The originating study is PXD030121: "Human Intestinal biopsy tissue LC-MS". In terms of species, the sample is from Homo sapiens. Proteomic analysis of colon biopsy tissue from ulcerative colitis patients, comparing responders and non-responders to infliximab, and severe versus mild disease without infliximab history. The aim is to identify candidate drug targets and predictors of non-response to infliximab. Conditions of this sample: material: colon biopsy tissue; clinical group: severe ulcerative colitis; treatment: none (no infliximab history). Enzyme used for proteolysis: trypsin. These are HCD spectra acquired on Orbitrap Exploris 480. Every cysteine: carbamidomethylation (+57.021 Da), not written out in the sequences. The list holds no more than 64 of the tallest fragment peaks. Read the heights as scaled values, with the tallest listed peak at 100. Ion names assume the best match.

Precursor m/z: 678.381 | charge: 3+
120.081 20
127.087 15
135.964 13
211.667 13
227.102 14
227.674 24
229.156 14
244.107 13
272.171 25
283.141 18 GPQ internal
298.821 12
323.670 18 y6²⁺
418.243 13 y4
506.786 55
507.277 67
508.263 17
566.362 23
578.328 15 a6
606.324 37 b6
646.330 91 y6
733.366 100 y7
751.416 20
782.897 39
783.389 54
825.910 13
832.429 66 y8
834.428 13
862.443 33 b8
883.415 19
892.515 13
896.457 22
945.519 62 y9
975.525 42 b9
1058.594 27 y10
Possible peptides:
1. [-17.0265]-QLGPQVQQIILVSPMGVSR (90%)
Calculated mass: 2032.1139 Da
Residues the ladder does not order: Q1-V6, P14-M15, G16-R19